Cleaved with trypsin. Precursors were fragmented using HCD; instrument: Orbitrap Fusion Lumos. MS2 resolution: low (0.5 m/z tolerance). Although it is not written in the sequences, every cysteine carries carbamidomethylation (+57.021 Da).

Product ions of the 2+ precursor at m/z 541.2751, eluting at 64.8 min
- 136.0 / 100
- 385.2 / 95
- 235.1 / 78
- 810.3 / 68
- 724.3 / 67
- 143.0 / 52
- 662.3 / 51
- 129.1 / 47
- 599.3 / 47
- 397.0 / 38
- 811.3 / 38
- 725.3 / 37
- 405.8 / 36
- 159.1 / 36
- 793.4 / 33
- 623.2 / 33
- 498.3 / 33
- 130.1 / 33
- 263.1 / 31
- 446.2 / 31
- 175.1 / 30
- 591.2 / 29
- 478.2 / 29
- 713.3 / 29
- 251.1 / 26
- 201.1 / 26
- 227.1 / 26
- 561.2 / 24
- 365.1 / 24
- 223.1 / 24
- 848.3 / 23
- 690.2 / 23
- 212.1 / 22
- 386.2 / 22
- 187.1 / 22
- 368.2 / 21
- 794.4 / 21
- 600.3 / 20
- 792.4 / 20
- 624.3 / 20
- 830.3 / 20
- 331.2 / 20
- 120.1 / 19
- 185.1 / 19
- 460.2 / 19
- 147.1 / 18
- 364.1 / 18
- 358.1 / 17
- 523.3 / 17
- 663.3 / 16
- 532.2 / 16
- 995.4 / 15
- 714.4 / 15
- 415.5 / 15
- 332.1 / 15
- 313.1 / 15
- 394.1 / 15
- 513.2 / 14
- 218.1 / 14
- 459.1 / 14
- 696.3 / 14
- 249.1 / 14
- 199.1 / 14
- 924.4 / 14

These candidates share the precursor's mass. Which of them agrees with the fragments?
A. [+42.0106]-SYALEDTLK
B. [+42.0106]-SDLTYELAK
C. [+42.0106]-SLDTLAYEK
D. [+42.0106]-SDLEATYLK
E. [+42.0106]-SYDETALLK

B, which is [+42.0106]-SDLTYELAK.

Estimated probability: 99%
Ions assigned: 129.1: y1-H2O | 136.0: Imm-Y | 147.1: y1 | 201.1: y2-NH3 | 218.1: y2 | 227.1: b2-H2O | 313.1: y3-H2O | 331.2: y3 | 358.1: b3 | 459.1: b4 | 460.2: y4 | 532.2: precursor-H2O++ | 623.2: y5 | 724.3: y6 | 725.3: y6 13C